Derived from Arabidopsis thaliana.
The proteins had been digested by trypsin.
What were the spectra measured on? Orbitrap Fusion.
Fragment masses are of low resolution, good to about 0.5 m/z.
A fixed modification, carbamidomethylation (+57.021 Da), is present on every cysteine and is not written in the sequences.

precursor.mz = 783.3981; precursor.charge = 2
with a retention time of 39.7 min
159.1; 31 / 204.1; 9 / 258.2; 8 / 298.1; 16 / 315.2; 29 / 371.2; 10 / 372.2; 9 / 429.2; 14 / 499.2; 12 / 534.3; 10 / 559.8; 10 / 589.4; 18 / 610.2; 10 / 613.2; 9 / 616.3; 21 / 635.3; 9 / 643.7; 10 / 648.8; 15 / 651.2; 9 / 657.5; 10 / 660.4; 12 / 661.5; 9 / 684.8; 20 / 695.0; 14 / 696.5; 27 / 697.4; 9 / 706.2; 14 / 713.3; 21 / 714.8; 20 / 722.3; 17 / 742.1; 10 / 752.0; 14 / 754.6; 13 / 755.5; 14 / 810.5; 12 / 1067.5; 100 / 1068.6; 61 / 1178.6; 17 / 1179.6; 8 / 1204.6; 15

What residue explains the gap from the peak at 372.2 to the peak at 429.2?
Gap of 57.0 observed, consistent with residue mass 57.0 for glycine (G).

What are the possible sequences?
IAWQPCNPAVGGPAK (0.99)

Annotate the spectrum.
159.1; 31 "Imm-W" / 204.1; 9 "?" / 258.2; 8 "?" / 298.1; 16 "?" / 315.2; 29 "y3" / 371.2; 10 "b3" / 372.2; 9 "y4" / 429.2; 14 "y5" / 499.2; 12 "b4" / 534.3; 10 "y11^2" / 559.8; 10 "?" / 589.4; 18 "?" / 610.2; 10 "?" / 613.2; 9 "?" / 616.3; 21 "?" / 635.3; 9 "?" / 643.7; 10 "?" / 648.8; 15 "?" / 651.2; 9 "?" / 657.5; 10 "?" / 660.4; 12 "?" / 661.5; 9 "?" / 684.8; 20 "?" / 695.0; 14 "?" / 696.5; 27 "y8" / 697.4; 9 "y8 M+1" / 706.2; 14 "?" / 713.3; 21 "?" / 714.8; 20 "?" / 722.3; 17 "?" / 742.1; 10 "?" / 752.0; 14 "?" / 754.6; 13 "?" / 755.5; 14 "?" / 810.5; 12 "y9" / 1067.5; 100 "y11" / 1068.6; 61 "y11 M+1" / 1178.6; 17 "y12-NH3" / 1179.6; 8 "y12-NH3 M+1" / 1204.6; 15 "?"

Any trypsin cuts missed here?
No site was missed.

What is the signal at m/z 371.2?
m/z 371.2 represents b3, namely the first 3 residues (IAW), charge 1+.